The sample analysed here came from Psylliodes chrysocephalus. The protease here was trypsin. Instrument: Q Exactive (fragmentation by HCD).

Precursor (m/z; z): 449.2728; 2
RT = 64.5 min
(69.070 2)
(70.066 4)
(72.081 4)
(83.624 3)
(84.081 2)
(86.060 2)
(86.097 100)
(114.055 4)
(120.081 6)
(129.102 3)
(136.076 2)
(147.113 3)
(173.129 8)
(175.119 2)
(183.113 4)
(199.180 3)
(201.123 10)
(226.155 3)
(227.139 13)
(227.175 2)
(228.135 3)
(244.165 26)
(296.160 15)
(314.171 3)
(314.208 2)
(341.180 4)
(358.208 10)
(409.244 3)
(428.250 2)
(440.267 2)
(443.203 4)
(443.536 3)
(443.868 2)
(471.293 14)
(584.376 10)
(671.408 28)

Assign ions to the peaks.
y1 at 147.113, y2 at 244.165, y3 at 358.208, y4 at 471.293, y5 at 584.376, y6 at 671.408, b1 at 114.055, b2 at 227.139, b3 at 314.171, y1-H2O at 129.102, y2-H2O at 226.155, y3-NH3 at 341.180, b3-H2O at 296.160, b4-H2O at 409.244, a1 at 86.060, parent-H2O 2+ at 440.267, int IS-CO at 173.129, int IS-H2O at 183.113, int LL-CO at 199.180, int IS at 201.123, int LL at 227.175, int LN at 228.135, int ISL at 314.208, int SLLN at 428.250, imm. P at 70.066, imm. K-NH3 at 84.081, imm. L/I at 86.097

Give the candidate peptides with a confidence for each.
{"(+42.01)-AISLLNPK": 0.99}

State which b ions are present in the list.
b1, b2 and b3.

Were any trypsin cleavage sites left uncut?
None were missed.